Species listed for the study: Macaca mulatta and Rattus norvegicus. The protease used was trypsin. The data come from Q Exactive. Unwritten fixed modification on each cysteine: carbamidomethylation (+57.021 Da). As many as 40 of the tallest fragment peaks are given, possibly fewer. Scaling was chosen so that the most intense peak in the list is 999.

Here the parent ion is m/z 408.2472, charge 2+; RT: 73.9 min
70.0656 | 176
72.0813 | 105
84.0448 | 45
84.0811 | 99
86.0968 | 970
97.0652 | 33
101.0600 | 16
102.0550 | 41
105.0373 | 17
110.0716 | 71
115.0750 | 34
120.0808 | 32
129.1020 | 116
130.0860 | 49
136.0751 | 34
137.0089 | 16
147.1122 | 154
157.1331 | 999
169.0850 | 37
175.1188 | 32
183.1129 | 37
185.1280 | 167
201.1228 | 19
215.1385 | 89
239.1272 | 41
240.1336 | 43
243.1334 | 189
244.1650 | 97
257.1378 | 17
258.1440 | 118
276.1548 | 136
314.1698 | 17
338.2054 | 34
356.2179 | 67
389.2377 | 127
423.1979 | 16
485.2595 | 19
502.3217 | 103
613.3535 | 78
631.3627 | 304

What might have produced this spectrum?
AIELLEK [95%]

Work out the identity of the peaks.
Imm-E-H2O (84.0448) | Imm-K-NH3 (84.0811) | Imm-L/I (86.0968) | Imm-E (102.0550) | y1-H2O (129.1020) | y1-NH3 (130.0860) | y1 (147.1122) | a2 (157.1331) | b2 (185.1280) | internal IE-CO (215.1385) | internal IE (243.1334) | y2-H2O (258.1440) | y2 (276.1548) | b3 (314.1698) | internal IEL-H2O (338.2054) | internal IEL (356.2179) | y3 (389.2377) | internal ELLE (485.2595) | y4 (502.3217) | y5-H2O (613.3535) | y5 (631.3627)